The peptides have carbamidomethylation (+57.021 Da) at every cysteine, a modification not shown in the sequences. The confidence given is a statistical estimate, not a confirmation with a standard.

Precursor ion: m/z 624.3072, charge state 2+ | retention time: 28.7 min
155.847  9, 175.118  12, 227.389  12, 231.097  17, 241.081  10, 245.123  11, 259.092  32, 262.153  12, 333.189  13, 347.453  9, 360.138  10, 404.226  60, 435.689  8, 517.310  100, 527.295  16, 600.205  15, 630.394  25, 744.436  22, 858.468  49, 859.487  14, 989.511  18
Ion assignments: y1 175.12 | y2 262.15 | y3 333.19 | y4 404.23 | y5 517.31 | y6 630.39 | y7 744.44 | y8 858.47 | y9 989.51 | b2 259.09 | y2-NH3 245.12 | b2-H2O 241.08 | b5-H2O 600.21 | a2 231.10
First choice: EEMNNIIAASR (99%)
Molecular formula: C50H86N16O19S; Calculated mass: 1246.5976 Da; Backbone bonds with an ion: 9 of 10; Precursor neutral mass: 1246.600 Da

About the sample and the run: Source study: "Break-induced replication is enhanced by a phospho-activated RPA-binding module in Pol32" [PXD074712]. The study's record names Escherichia coli and Saccharomyces cerevisiae. Recorded for this sample: material: recombinant Trx-Pol32 RBM (aa 248-264) fusion protein expressed in E. coli; treatment: in vitro kinase reaction with TAP-tagged Cka2. The peptides result from digestion with trypsin. Recorded with HCD fragmentation (instrument: Orbitrap Exploris 480).